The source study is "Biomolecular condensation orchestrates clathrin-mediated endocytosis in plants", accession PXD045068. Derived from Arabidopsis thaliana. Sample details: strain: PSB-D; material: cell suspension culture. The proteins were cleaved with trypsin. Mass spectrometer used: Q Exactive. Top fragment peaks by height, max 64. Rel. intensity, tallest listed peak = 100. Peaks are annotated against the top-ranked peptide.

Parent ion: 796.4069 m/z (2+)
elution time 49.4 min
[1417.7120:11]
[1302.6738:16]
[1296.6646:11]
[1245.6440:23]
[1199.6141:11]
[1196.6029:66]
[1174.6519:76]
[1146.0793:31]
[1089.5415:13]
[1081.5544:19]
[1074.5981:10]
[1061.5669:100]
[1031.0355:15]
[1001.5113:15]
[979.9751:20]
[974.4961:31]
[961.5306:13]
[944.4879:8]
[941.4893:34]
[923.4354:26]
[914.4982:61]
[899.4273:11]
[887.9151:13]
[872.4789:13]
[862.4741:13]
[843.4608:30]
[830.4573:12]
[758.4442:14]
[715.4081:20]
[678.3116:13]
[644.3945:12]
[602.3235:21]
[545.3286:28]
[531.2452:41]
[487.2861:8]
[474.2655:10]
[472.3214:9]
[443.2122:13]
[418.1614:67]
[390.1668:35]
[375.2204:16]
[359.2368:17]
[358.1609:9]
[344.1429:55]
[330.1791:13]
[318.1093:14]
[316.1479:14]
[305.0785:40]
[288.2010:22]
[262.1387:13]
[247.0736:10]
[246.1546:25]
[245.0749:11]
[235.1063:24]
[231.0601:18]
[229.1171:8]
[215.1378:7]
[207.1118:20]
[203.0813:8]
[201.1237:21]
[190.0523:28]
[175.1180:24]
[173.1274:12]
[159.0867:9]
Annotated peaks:
| m/z | ion |
|---|---|
| 175.12 | y1 |
| 190.05 | b1 |
| 201.12 | int(DI-CO) |
| 229.12 | int(DI) |
| 288.20 | y2 |
| 305.08 | b2 |
| 390.17 | a3 |
| 418.16 | b3 |
| 474.27 | y4 |
| 531.25 | b4 |
| 602.32 | y5 |
| 678.31 | b5 |
| 715.41 | y6 |
| 843.46 | y7 |
| 914.50 | y8 |
| 1061.57 | y9 |
| 1174.65 | y10 |
Candidates, best first: {"(ac)-M(ox)DILFAQIQADLR": "very high, 99%"}
Modifications: acetylation on the N-terminus and oxidation on M1
Chemical formula: C70H114N18O22S
Precursor error: -5.2 ppm
Observed mass: 1590.799 Da